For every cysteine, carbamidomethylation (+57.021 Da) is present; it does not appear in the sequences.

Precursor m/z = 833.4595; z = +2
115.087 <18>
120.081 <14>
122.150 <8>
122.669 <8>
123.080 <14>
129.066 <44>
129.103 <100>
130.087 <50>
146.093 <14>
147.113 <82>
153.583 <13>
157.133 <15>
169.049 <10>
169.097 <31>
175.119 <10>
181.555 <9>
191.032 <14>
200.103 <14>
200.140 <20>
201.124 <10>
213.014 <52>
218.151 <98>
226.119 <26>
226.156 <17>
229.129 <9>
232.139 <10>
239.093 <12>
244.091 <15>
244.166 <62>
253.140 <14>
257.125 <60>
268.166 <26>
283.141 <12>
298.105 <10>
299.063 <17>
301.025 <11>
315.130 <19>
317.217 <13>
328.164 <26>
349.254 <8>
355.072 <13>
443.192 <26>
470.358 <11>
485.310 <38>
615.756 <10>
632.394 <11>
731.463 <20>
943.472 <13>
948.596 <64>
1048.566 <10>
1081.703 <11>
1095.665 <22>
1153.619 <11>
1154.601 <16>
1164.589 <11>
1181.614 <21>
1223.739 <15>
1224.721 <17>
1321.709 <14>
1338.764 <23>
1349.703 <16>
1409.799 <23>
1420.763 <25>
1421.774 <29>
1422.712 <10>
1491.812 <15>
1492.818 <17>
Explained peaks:
120.081,immonium F
129.066,b2
129.103,y1-H2O
130.087,y1-NH3
147.113,y1
169.097,PA internal
200.103,AQ internal
200.140,y2-H2O
201.124,y2-NH3
218.151,y2
229.129,a3
244.091,DQ internal
257.125,b3
268.166,PAV internal
315.130,QAD internal
317.217,y3
328.164,b4
443.192,b5
485.310,y5
632.394,PRPLPA internal
948.596,y9
1095.665,y10
1153.619,a11
1164.589,b11-NH3
1181.614,b11
1223.739,y11
1321.709,a13
1338.764,y12
1349.703,b13
1409.799,y13
Possible sequences:
1. GAQADQFPRPLPAVAK	0.99
PTMs: none
Calculated mass: 1664.8998 Da
Explained intensity: 61%
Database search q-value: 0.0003
Measured neutral mass: 1664.904 Da
Order taken from the database: G1-A2, P8-L11, P12-A13

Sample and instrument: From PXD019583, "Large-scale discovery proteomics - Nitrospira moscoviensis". Sample organism: Nitrospira moscoviensis. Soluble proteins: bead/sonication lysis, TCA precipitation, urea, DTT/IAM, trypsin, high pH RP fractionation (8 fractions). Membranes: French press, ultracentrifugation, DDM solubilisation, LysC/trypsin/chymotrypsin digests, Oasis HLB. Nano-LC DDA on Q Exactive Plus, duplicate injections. Recorded for this sample: strain: M-1; genome: NZ_CP011801.1; material: cells; medium: NOB mineral salts medium with nitrite; setting: membrane bioreactor, steady state; extract: membrane protein fraction (DDM solubilised). The enzyme used for digestion was trypsin.